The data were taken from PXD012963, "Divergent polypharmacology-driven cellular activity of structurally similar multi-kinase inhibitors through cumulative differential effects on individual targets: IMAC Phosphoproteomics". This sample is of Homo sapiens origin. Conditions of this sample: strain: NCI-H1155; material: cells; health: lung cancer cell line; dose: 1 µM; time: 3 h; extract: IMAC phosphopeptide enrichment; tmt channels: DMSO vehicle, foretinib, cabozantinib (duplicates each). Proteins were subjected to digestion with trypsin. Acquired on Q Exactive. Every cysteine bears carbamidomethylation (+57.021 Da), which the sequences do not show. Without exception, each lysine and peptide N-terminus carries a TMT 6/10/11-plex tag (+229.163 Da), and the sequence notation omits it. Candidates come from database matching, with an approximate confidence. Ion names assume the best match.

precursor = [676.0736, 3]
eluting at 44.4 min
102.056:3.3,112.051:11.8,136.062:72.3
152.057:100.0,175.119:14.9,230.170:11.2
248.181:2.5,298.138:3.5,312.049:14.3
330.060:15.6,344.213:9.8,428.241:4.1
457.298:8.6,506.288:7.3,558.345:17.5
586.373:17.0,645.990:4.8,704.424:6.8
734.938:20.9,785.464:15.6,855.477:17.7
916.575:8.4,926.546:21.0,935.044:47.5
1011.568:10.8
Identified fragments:
| m/z | ion |
|---|---|
| 175.119 | y1 |
| 704.424 | y4 |
| 916.575 | y6 |
| 586.373 | y9 2+ |
| 734.938 | y12 2+ |
| 785.464 | y13 2+ |
| 344.213 | b1 |
| 457.298 | b2 |
| 558.345 | b3 |
| 855.477 | b6 |
| 1011.568 | b8 |
| 926.546 | b14 2+ |
| 298.138 | internal PAE |
| 102.056 | imm. E |
| 230.170 | cleaved tag |
Candidate: NITPAEVGVLVGKDR
Estimated confidence: 99%
Mods: only the fixed ones
Calculated mass: 2025.1988 Da
Intensity explained: 40%
Organism: Homo sapiens
Order taken from the database: P4-E6, V7-G8, L10-V11, G12-D14